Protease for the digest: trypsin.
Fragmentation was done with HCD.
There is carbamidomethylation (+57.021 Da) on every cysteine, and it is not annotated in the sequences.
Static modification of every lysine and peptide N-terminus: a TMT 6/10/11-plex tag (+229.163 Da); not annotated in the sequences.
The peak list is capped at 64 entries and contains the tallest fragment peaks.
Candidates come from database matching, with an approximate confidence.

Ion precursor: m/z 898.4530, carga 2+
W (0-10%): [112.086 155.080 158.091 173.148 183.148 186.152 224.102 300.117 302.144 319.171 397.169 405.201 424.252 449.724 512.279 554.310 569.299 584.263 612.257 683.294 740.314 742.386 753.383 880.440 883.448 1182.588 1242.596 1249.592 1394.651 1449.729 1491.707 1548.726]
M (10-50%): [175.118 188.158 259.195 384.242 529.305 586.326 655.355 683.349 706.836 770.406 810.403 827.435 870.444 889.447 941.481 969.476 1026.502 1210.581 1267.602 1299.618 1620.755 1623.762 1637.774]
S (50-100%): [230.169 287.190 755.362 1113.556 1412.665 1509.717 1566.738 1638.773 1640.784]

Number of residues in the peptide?
It contains 18 residues.

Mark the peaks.
112.086 (imm. R-NH3), 155.080 (int(GP)), 158.091 (y1-NH3), 175.118 (y1), 230.169 (intact tag), 259.195 (a1), 287.190 (b1), 300.117 (int(P[+15.9949]GE)), 302.144 (y3-NH3), 319.171 (y3), 384.242 (b2), 397.169 (int(PP[+15.9949]GE)), 512.279 (y5-NH3), 529.305 (y5), 554.310 (b4), 569.299 (y6-NH3), 586.326 (y6), 655.355 (a5), 683.349 (b5), 706.836 (y16^2), 753.383 (y8-NH3), 755.362 (y17^2), 770.406 (y8), 810.403 (y9-NH3), 827.435 (y9), 889.447 (prec-H2O^2), 941.481 (a9), 969.476 (b9), 1026.502 (b10), 1113.556 (y13), 1182.588 (a12), 1210.581 (b12), 1242.596 (y14), 1249.592 (b13-H2O), 1267.602 (b13), 1299.618 (y15), 1394.651 (y16-H2O), 1412.665 (y16), 1491.707 (y17-H2O), 1509.717 (y17)

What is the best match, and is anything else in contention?
GPP[+15.9949]GESGAAGPSGPIGSR 0.90

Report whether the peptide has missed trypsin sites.
It has none.